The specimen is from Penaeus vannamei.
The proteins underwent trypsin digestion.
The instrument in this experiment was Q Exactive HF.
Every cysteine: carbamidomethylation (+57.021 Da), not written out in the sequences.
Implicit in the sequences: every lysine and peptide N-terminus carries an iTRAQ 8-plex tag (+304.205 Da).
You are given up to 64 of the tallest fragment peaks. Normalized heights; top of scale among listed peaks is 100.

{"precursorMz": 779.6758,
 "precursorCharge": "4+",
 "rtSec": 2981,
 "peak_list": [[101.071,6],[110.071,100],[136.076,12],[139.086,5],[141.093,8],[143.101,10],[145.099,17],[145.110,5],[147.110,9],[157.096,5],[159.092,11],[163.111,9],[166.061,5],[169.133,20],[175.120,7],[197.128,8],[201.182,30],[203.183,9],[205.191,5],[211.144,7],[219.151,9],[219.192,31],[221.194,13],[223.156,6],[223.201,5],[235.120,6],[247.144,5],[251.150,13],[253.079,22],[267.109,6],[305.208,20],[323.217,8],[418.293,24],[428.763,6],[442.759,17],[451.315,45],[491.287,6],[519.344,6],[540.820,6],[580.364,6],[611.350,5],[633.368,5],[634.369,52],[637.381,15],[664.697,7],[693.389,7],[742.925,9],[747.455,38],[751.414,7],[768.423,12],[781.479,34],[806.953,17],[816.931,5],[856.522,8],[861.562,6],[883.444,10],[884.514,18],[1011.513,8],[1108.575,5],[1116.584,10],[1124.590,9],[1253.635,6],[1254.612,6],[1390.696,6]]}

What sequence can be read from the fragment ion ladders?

The precursor ion at m/z 779.6758 carries charge 4+, so its neutral mass is 3114.674 Da.

y series (read from the C-terminus; start 19.018, water plus a proton):
y1 451.315: +432.297 = K(+304.21)
y2 580.364: +129.049 = E
y3 637.381: +57.017 = G
y4 768.423: +131.042 = M
y5 883.444: +115.021 = D
y6 1011.513: +128.069 = Q
y7 1124.590: +113.077 = L/I
y8 1253.635: +129.045 = E
y9 1390.696: +137.061 = H
Last y -> MH+ (whole peptide): 1724.99 = a gap (residues unknown)

b series, N-terminal end first, starting from the mass of a proton (1.007):
b1 418.293: +417.286 = L/I with the terminal +304.21
b2 519.344: +101.051 = T
b3 634.369: +115.025 = D
b4 747.455: +113.086 = L/I
b5 884.514: +137.059 = H

From b 884.514, y 1390.696 and the neutral mass: 841.48 = a gap (residues unknown)

Putting the steps together: LTDLH(841.48 Da)HELQDMGEK. This is not a full sequence. L stands for leucine or isoleucine, which have the same mass.

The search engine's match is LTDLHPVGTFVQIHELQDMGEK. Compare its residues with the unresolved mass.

PVGTFVQI weighs 841.470, for the gap of 841.48.
Total: 3114.663 Da calculated, 3114.674 Da from the precursor.

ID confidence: near certain
Peaks accounted for: 101.071 [Imm-Q], 110.071 [Imm-H], 157.096 [int. VG], 169.133 [int. PV-CO], 197.128 [int. PV], 219.151 [int. FV-CO], 223.156 [int. LH-CO], 235.120 [int. HP], 247.144 [int. FV], 251.150 [int. LH], 267.109 [int. HE], 418.293 [b1], 442.759 [b5^2+], 451.315 [y1], 491.287 [b6^2+], 519.344 [b2], 540.820 [b7^2+], 580.364 [y2], 634.369 [b3], 637.381 [y3], 664.697 [b15^3+], 693.389 [b10^2+], 742.925 [b11^2+], 747.455 [b4], 768.423 [y4], 806.953 [b12^2+], 856.522 [a5], 883.444 [y5], 884.514 [b5], 1011.513 [y6], 1116.584 [y17^2+], 1124.590 [y7], 1253.635 [y8], 1390.696 [y9]